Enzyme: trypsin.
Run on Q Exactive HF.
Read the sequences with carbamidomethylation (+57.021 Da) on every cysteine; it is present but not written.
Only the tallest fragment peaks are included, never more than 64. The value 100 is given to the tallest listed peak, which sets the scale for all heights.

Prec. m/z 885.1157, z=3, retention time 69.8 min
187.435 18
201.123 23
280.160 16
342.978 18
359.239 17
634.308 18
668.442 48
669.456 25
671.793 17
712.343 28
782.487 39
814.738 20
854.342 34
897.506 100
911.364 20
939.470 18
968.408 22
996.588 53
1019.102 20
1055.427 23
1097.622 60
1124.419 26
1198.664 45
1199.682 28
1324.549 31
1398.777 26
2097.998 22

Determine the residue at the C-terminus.
R (arginine).

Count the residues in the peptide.
Residues: 25.

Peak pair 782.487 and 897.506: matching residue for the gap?
The two peaks differ by 115.019; this matches aspartate (D), residue mass 115.027.

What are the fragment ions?
201.123 → internal SL
359.239 → y(3)
668.442 → y(6)
671.793 → b(13)++
782.487 → y(7)
854.342 → b(7)
897.506 → y(8)
911.364 → b(8)
968.408 → b(9)
996.588 → y(9)
1055.427 → b(10)
1097.622 → y(10)
1198.664 → y(11)
1324.549 → b(13)-H2O
1398.777 → y(13)

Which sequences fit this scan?
TDEHELEGGSSLSLTTVDNPVILAR
Assignment confidence: 99%

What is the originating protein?
Nuclear pore protein (ASPBRDRAFT_35918, A0A1L9UYV9), residues 847 to 871.

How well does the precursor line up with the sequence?
The deviation from the calculated m/z of 885.1154 is +0.4 ppm.